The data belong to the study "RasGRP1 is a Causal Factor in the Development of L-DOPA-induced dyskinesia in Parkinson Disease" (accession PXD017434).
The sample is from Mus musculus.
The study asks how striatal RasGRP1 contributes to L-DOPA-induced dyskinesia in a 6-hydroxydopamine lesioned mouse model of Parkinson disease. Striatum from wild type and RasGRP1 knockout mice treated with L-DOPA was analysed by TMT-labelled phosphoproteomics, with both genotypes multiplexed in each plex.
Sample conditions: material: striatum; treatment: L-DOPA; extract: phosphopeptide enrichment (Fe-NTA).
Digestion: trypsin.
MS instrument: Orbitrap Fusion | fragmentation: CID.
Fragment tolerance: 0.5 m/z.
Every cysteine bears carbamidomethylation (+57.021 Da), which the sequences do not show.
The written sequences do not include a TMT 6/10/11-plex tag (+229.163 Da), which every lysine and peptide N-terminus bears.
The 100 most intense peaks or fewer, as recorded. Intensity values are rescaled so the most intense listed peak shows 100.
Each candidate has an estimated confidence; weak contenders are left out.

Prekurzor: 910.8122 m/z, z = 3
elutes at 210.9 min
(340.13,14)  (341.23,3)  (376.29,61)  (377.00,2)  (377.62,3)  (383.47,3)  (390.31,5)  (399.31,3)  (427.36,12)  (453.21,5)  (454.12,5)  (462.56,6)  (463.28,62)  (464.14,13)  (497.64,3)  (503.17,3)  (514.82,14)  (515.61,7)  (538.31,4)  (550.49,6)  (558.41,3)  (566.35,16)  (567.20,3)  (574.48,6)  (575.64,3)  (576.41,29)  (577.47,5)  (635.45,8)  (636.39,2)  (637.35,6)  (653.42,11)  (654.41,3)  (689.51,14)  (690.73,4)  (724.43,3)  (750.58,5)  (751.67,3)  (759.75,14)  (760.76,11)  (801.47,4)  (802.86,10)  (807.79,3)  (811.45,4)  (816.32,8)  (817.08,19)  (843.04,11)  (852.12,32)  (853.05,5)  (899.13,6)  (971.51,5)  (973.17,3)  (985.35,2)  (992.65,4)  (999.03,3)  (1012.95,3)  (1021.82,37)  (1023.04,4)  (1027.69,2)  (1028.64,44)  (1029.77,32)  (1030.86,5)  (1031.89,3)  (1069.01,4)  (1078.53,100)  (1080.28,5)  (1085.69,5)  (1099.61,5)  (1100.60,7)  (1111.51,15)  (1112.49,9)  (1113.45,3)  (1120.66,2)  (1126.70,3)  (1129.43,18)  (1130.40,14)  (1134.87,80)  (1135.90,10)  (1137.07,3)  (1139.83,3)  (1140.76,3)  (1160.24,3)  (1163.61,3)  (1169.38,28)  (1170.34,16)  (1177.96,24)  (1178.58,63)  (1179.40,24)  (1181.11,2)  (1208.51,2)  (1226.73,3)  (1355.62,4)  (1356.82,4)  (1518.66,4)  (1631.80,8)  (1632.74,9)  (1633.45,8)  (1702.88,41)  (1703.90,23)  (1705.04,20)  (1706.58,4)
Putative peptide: TWT(+79.97)LCGTPEYLAPEIILSK
Assignment confidence: moderate, 70%
Competing matches: TWTLCGT(+79.97)PEYLAPEIILSK (very low, 20%); T(+79.97)WTLCGTPEYLAPEIILSK (very low, 5%)
The site of the modification is ambiguous.
Observed mass: 2729.415 Da
Peak assignments (first sequence): 376.29: y(1), 463.28: y(2), 464.14: y(2) iso1, 514.82: y(7)^2 or b(6)^2, 550.49: y(8)^2, 558.41: y(3)-18, 576.41: y(3), 577.47: y(3) iso1, 689.51: y(4), 759.75: b(10)^2, 801.47: y(12)^2, 802.86: b(12)-98^2, 811.45: b(4), 816.32: b(11)^2, 843.04: b(12)-18^2 or y(13)-18^2, 852.12: y(13)^2 or b(12)^2, 971.51: b(5), 1021.82: b(15)^2, 1028.64: y(7), 1029.77: y(7) iso1, 1069.01: b(16)-18^2, 1085.69: b(17)-98^2, 1099.61: y(8), 1111.51: b(7)-18, 1112.49: b(7)-18 iso1, 1129.43: b(7), 1130.40: b(7) iso1, 1134.87: b(17)^2, 1169.38: b(18)-18^2, 1178.58: b(18)^2, 1208.51: b(8)-18, 1355.62: b(9), 1356.82: b(9) iso1, 1518.66: b(10), 1631.80: b(11), 1632.74: b(11) iso1, 1702.88: b(12) or y(13)